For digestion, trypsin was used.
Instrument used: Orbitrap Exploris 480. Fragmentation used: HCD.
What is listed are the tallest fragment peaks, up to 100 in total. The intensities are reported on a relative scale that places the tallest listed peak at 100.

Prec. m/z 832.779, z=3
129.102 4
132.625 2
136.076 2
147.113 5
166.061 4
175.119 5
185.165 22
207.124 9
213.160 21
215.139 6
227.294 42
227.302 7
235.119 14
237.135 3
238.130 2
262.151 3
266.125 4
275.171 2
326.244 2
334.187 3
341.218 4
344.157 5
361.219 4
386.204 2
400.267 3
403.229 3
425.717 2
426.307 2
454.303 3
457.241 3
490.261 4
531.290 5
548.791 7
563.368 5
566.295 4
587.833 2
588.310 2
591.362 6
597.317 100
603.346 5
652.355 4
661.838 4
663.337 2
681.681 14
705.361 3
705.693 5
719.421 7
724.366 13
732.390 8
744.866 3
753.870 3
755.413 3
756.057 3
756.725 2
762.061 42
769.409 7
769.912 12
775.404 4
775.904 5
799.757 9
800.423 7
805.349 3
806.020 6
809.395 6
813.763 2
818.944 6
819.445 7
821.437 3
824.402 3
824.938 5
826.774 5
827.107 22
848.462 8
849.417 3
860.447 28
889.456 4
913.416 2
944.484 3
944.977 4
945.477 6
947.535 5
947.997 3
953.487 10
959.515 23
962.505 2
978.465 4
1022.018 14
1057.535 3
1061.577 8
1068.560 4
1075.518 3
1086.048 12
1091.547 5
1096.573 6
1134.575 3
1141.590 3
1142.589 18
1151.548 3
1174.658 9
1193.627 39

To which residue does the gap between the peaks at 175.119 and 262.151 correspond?
The separation is 87.032, consistent with serine (S) at residue mass 87.032.

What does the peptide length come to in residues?
22 residues in total.

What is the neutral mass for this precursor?
Subtract 1.00728 from the m/z and multiply the result by 3: 2495.315 Da.

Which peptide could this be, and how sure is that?
VILGAHQEVNLEPHVQEIEVSR 99%

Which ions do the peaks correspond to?
597.317 = y10^2+; 762.061 = y20^3+; 1193.627 = y10; 860.447 = y7; 959.515 = y8; 827.107 = p-NH3^3+; 185.165 = a2; 213.160 = b2; 1142.589 = y20^2+; 1022.018 = y17^2+; 235.119 = int(PH); 724.366 = y19^3+; 769.912 = b14^2+ M+1; 1086.048 = y19^2+; 953.487 = y16^2+; 1174.658 = b11; 207.124 = int(PH-CO); 799.757 = y21^3+; 848.462 = b8; 732.390 = y6; 1061.577 = b10; 769.409 = b14^2+; 719.421 = b7; 548.791 = y9^2+; 819.445 = b15^2+ M+1; 945.477 = y16-NH3^2+ M+1; 1096.573 = y9; 591.362 = b6; 818.944 = b15^2+; 175.119 = y1; 824.938 = y14^2+; 775.904 = y13^2+ M+1; 947.535 = b9; 563.368 = a6; 531.290 = b10^2+; 603.346 = y5; 826.774 = p-H2O^3+; 944.977 = y16-NH3^2+; 661.838 = y11^2+; 889.456 = y15^2+; 266.125 = int(HQ); 490.261 = y4; 1068.560 = b19^2+; 775.404 = y13^2+; 361.219 = y3; 652.355 = b12^2+; 237.135 = int(HV); 262.151 = y2; 944.484 = y16-H2O^2+; 1057.535 = y18^2+; 334.187 = int(PHV); 454.303 = b5; 588.310 = y10-H2O^2+; 238.130 = int(HQ-CO); 326.244 = b3; 587.833 = b11^2+; 426.307 = a5